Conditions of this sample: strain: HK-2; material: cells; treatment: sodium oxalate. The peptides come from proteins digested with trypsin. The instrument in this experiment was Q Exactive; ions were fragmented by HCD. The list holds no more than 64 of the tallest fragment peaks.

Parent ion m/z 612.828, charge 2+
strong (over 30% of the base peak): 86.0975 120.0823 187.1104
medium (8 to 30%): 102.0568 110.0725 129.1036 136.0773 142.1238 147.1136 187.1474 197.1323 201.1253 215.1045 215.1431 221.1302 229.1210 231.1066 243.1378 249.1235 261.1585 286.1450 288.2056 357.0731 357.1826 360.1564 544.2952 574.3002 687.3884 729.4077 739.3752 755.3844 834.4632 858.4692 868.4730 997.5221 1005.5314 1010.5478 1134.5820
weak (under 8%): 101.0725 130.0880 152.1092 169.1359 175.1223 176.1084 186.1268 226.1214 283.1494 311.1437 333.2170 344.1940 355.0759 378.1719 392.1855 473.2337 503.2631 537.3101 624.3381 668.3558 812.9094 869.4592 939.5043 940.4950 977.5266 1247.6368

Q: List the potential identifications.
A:
1. DVAALSMGFSVK - very strong, 99%

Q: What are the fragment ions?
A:
y1: 147.1136
y3: 333.2170
y5: 537.3101
y6: 668.3558
y7: 755.3844
y8: 868.4730
y9: 939.5043
y10: 1010.5478
b2: 215.1045
b3: 286.1450
b4: 357.1826
y1-H2O: 129.1036
y1-NH3: 130.0880
a2: 187.1104
immonium L/I: 86.0975
immonium F: 120.0823

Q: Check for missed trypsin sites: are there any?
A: Missed cleavages: none.